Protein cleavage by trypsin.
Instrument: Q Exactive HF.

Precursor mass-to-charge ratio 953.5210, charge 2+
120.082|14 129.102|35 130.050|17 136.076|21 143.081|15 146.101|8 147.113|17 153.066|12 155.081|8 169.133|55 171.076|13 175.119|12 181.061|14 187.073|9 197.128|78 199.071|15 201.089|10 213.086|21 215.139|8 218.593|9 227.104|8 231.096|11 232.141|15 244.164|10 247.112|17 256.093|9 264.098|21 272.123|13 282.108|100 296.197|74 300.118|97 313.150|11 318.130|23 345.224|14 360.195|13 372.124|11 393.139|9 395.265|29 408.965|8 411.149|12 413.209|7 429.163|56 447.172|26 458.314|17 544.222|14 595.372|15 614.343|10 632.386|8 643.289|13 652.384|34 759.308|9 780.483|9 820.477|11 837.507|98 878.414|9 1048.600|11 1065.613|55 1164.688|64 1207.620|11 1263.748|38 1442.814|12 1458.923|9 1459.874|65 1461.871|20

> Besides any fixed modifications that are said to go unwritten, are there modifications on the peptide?
The answer is yes: acetylation on the N-terminus.

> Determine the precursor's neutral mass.
Using (m/z − 1.00728) × 2, the mass is 1905.027 Da.

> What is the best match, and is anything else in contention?
[+42.0106]-SSTEPVVVIDGKGHLLGR
Reliability: confident, 99%

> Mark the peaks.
{"175.119": "y1", "232.141": "y2", "345.224": "y3", "458.314": "y4", "595.372": "y5", "652.384": "y6", "780.483": "y7", "837.507": "y8", "1065.613": "y10", "1164.688": "y11", "1263.748": "y12", "632.386": "y12++", "1459.874": "y14", "130.050": "b1", "318.130": "b3", "447.172": "b4", "544.222": "b5", "643.289": "b6", "820.477": "y8-NH3", "1048.600": "y10-NH3", "199.071": "b2-H2O", "300.118": "b3-H2O", "429.163": "b4-H2O", "169.133": "int(PV-CO)", "197.128": "int(PV)", "213.086": "int(TE-H2O)", "227.104": "int(EP)", "231.096": "int(TE)", "296.197": "int(PVV)", "395.265": "int(PVVV)"}